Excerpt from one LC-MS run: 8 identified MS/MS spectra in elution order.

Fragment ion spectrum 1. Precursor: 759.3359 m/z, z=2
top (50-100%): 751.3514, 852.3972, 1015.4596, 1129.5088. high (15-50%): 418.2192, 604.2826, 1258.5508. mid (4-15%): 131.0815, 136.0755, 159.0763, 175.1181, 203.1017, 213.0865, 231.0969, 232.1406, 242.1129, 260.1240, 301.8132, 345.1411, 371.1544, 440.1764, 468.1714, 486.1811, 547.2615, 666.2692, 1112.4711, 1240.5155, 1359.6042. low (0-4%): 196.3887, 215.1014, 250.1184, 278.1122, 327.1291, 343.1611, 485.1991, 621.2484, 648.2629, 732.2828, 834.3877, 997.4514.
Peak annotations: 175.1181 y1+ +R, 232.1406 y2+ +G, 418.2192 y3+ +W, 547.2615 y4+ +E, 604.2826 y5+ +G, 751.3514 y6+ +F, 852.3972 y7+ +T, 1015.4596 y8+ +Y, 1129.5088 y9+ +N, 1258.5508 y10+ +E, 1359.6042 y11+ +T, 159.0763 b2+ +SA, 260.1240 b3+ +T, 666.2692 b6+ +ENY, 834.3877 y7-H2O+, 997.4514 y8-H2O+, 1112.4711 y9-NH3+, 242.1129 b3-H2O+, 371.1544 b4-H2O+, 485.1991 b5-H2O+, 486.1811 b5-NH3+, 648.2629 b6-H2O+, 131.0815 a2+, 203.1017 int TE-CO, 213.0865 int TE-H2O, 231.0969 int TE, 250.1184 int NY-CO, 278.1122 int NY, 327.1291 int TEN-H2O, 345.1411 int TEN, 136.0755 Imm-Y
Putative peptide: SATENYTFGEWGR, 99%
Calculated monoisotopic mass: 1516.6583 Da; Error: -0.7 ppm; Intensity explained: 93%; Bond coverage: 11 of 12; Neutral mass: 1516.657 Da

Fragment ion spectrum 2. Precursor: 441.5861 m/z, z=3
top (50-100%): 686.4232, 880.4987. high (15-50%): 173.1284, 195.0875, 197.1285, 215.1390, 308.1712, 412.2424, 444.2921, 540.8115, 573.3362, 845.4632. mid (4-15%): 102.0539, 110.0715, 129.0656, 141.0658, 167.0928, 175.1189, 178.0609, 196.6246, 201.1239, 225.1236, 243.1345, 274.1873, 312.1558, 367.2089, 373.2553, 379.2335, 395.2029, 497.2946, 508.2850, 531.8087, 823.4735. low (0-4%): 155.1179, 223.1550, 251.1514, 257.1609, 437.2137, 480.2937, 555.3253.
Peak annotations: 175.1189 y1+ +R, 274.1873 y2+ +V, 373.2553 y3+ +V, 444.2921 y4+ +A, 573.3362 y5+ +E, 686.4232 y6+ +L, 823.4735 y7+ +H, 412.2424 y7++, 880.4987 y8+ +G, 497.2946 y9++ +L, 540.8115 y10++ +S, 243.1345 b2+ +EL, 257.1609 y2-NH3+, 555.3253 y5-H2O+, 531.8087 y10-H2O++, 225.1236 b2-H2O+, 312.1558 b3-H2O+, 102.0539 a1+, 215.1390 a2+, 167.0928 int GH-CO, 173.1284 int LS-CO, 195.0875 int GH, 201.1239 int LS, 223.1550 int HL-CO, 251.1514 int HL, 308.1712 int LGH, 395.2029 int SLGH, 437.2137 int GHLE, 110.0715 Imm-H
Putative peptide: ELSLGHLEAVVR, 99%
Calculated monoisotopic mass: 1321.7354 Da; Error: +0.8 ppm; Intensity explained: 83%; Bond coverage: 10 of 11; Neutral mass: 1321.736 Da

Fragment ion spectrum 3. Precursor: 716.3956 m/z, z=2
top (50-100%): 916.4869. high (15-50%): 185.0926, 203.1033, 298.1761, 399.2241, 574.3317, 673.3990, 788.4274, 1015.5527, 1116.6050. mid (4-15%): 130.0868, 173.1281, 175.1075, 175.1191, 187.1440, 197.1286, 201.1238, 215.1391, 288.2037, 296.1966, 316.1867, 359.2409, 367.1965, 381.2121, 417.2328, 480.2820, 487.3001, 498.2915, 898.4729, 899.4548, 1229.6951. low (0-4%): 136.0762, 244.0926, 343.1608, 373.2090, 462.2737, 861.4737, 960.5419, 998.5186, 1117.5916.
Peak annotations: 175.1191 y1+ +R, 288.2037 y2+ +L, 359.2409 y3+ +A, 487.3001 y4+ +Q, 574.3317 y5+ +S, 673.3990 y6+ +V, 788.4274 y7+ +D, 916.4869 y8+ +Q, 1015.5527 y9+ +V, 1116.6050 y10+ +T, 1229.6951 y11+ +L, 203.1033 b2+ +TT, 316.1867 b3+ +L, 417.2328 b4+ +T, 898.4729 y8-H2O+, 899.4548 y8-NH3+, 185.0926 b2-H2O+, 298.1761 b3-H2O+, 399.2241 b4-H2O+, 498.2915 b5-H2O+, 175.1075 a2+, 173.1281 int TV-CO, 187.1440 int TL-CO, 197.1286 int TL-H2O, 201.1238 int TV, 215.1391 int TL, 244.0926 int QD, 343.1608 int VQD
Putative peptide: TTLTVQDVSQALR, 99%
Calculated monoisotopic mass: 1430.7729 Da; Error: +2.6 ppm; Intensity explained: 92%; Bond coverage: 11 of 12; Neutral mass: 1430.777 Da

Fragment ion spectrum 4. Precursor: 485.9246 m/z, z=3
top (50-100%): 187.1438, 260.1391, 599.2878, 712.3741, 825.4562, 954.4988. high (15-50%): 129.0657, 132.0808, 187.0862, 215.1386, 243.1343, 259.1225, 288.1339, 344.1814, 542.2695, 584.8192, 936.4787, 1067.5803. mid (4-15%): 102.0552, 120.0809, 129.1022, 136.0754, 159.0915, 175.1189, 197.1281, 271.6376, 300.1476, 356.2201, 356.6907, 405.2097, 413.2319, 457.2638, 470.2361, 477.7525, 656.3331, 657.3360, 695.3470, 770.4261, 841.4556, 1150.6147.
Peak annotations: 175.1189 y1+ +R, 405.2097 y3+ +TE, 542.2695 y4+ +H, 271.6376 y4++, 599.2878 y5+ +G, 300.1476 y5++, 712.3741 y6+ +L, 356.6907 y6++, 825.4562 y7+ +L, 413.2319 y7++, 954.4988 y8+ +E, 477.7525 y8++, 1067.5803 y9+ +L, 584.8192 y10++ +T, 288.1339 b2+ +TW, 695.3470 y6-NH3+, 1150.6147 y10-H2O+, 260.1391 a2+, 187.1438 int TL-CO, 197.1281 int TL-H2O, 215.1386 int TL, 243.1343 int LE, 344.1814 int TLE, 356.2201 int LEL, 457.2638 int TLEL, 102.0552 Imm-E, 159.0915 Imm-W
Putative peptide: TWTLELLGHTER, 99%
Calculated monoisotopic mass: 1454.7518 Da; Error: +0.1 ppm; Intensity explained: 78%; Bond coverage: 9 of 11; Neutral mass: 1454.752 Da

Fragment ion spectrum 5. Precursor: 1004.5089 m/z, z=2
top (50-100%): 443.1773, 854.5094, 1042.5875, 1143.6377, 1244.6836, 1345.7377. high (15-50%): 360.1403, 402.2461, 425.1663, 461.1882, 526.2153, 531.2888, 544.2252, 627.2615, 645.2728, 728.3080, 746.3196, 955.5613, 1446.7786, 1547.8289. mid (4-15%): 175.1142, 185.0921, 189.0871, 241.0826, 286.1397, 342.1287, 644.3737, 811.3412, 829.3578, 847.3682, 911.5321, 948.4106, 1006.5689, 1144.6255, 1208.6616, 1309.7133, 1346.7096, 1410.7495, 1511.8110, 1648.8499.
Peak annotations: 402.2461 y3+ +QVR, 531.2888 y4+ +E, 644.3737 y5+ +L, 854.5094 y7+ +PL, 955.5613 y8+ +T, 1042.5875 y9+ +S, 1143.6377 y10+ +T, 1244.6836 y11+ +T, 1345.7377 y12+ +T, 1446.7786 y13+ +T, 1547.8289 y14+ +T, 360.1403 b3+ +[Acetyl]-TDT, 461.1882 b4+ +T, 241.0826 b2-H2O+, 342.1287 b3-H2O+, 443.1773 b4-H2O+, 544.2252 b5-H2O+, 645.2728 b6-H2O+, 746.3196 b7-H2O+, 847.3682 b8-H2O+, 948.4106 b9-H2O+, 189.0871 int TS, 286.1397 int STP
Putative peptide: [Acetyl]-TDTTTTTTTSTPLLEQVR, 99%
Calculated monoisotopic mass: 2007.0008 Da; Error: +1.2 ppm; Intensity explained: 79%; Bond coverage: 12 of 17; Neutral mass: 2007.003 Da

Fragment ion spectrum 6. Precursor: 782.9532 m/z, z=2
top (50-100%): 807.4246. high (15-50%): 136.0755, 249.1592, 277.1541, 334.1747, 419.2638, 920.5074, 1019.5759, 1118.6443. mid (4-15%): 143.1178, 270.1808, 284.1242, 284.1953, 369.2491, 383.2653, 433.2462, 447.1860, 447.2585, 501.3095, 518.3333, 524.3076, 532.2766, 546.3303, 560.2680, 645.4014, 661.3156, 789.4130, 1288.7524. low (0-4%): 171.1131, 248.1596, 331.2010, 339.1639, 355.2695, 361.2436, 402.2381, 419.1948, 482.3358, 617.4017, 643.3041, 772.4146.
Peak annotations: 248.1596 y2+ +TK, 361.2436 y3+ +I, 524.3076 y4+ +Y, 807.4246 y7+ +PGE, 920.5074 y8+ +I, 1019.5759 y9+ +V, 1118.6443 y10+ +V, 1288.7524 y12+ +GL, 277.1541 b2+ +YL, 334.1747 b3+ +G, 447.2585 b4+ +L, 546.3303 b5+ +V, 645.4014 b6+ +V, 789.4130 y7-H2O+, 249.1592 a2+, 419.2638 a4+, 518.3333 a5+, 617.4017 a6+, 143.1178 int LG-CO, 171.1131 int LG, 270.1808 int GLV, 284.1242 int PGE, 284.1953 int LGL, 369.2491 int GLVV, 383.2653 int LGLV, 447.1860 int PGEY, 560.2680 int PGEYI, 661.3156 int PGEYIT, 136.0755 Imm-Y
Putative peptide: YLGLVVIPGEYITK, 99%
Calculated monoisotopic mass: 1563.8912 Da; Error: +0.4 ppm; Intensity explained: 91%; Bond coverage: 9 of 13; Neutral mass: 1563.892 Da

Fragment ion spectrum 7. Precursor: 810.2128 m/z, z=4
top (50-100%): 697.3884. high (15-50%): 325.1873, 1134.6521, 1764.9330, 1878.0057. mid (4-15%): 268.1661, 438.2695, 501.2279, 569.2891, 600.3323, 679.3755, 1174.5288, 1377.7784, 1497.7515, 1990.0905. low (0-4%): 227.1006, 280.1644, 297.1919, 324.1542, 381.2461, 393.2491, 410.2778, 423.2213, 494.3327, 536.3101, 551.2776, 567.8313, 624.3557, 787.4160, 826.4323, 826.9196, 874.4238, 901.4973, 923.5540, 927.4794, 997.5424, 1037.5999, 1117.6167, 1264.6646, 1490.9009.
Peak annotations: 600.3323 y5+, 697.3884 y6+ +P, 923.5540 y8+ +II, 1037.5999 y9+ +N, 1134.6521 y10+ +P, 567.8313 y10++, 501.2279 b5+, 874.4238 b8+ +PIY, 1497.7515 b13+, 826.4323 b15++ +PG, 551.2776 b15+++, 1764.9330 b16+ +L, 1878.0057 b17+ +L, 679.3755 y6-H2O+, 1117.6167 y10-NH3+, 227.1006 int PE, 268.1661 int LPG, 324.1542 int PPE, 325.1873 int LPN, 381.2461 int LLPG, 423.2213 int PPEV, 438.2695 int ILPN, 494.3327 int PGLLI
Putative peptide: ADKDAPIYYHPLLPGLLILPNIIPPEVQK, 90%
Calculated monoisotopic mass: 3236.8213 Da; Error: +0.2 ppm; Intensity explained: 84%; Bond coverage: 11 of 28; Neutral mass: 3236.822 Da

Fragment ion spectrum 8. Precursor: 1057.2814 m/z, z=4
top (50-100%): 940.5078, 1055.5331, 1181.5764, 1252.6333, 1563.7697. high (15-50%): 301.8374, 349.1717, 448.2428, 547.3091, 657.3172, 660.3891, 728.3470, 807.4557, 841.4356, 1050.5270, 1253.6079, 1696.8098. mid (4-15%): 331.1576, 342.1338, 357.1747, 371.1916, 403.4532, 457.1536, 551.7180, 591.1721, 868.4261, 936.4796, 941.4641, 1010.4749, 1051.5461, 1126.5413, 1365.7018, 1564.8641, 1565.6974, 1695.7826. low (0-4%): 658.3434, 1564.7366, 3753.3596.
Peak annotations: 349.1717 y3+ +DSK, 448.2428 y4+ +V, 547.3091 y5+ +V, 660.3891 y6+ +L, 807.4557 y7+ +F, 1050.5270 y9+ +NE, 1181.5764 y10+ +M, 1252.6333 y11+ +A, 1365.7018 y12+ +L, 657.3172 b6+, 728.3470 b7+ +A, 841.4356 b8+ +L, 940.5078 b9+ +V, 1055.5331 b10+ +D, 1695.7826 b16+, 331.1576 y3-H2O+, 1564.7366 b15-H2O+, 1565.6974 b15-NH3+, 357.1747 int AADV, 371.1916 int LAAD, 457.1536 int DPED
Putative peptide: KEAEAQALVDPEDEGIQQLLAADVEPTLAMNEFLVVDSK, 90%
Calculated monoisotopic mass: 4225.0988 Da; Error: -0.5 ppm; Intensity explained: 70%; Bond coverage: 15 of 38; Neutral mass: 4225.096 Da

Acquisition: The biological source of the sample is Sordaria macrospora. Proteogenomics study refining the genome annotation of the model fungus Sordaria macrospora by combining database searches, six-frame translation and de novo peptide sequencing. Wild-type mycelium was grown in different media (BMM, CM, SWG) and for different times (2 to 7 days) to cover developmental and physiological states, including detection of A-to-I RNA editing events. Sample details: strain: R19027 (wild type); genotype: wild type; genome: PRJNA391581; material: mycelium; time: 7 days; medium: BMM liquid medium; method: trypsin digestion, pH 8. The protease used was trypsin.